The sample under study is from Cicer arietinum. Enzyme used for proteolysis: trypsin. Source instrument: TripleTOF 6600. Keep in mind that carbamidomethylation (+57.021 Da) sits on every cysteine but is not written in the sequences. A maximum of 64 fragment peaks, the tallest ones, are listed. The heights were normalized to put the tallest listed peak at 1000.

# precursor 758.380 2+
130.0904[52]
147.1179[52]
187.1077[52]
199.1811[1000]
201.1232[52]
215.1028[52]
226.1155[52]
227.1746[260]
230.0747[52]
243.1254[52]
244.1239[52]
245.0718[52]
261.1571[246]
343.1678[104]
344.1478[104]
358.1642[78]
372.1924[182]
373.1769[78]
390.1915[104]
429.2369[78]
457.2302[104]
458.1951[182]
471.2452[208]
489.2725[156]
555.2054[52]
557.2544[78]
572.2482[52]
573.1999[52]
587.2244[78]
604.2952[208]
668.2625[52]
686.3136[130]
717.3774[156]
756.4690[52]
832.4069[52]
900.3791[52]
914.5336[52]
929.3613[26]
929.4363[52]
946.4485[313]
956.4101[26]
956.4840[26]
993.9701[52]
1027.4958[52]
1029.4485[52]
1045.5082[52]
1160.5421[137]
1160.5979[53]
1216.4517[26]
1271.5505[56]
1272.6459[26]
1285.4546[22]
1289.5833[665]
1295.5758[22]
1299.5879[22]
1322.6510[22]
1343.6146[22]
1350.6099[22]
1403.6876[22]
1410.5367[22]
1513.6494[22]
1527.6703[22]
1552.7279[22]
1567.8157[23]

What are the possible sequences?
LIEDVNDLDVENK, 99%

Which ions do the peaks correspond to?
199.18: a2 | 1289.58: y11 | 946.45: y8 | 227.17: b2 | 261.16: y2 | 471.25: b4 | 604.30: y5 | 372.19: y3-H2O | 489.27: y4 | 717.38: y6 | 1160.54: y10 | 344.15: int EDV | 457.23: int IEDV | 358.16: int IED | 373.18: y3-NH3 | 187.11: int DV-CO | 215.10: int DV | 832.41: y7 | 1027.50: b9 | 1045.51: y9

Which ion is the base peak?
m/z 199.1811 corresponds to a2, i.e. the first 2 residues (LI), charge 1+, minus CO.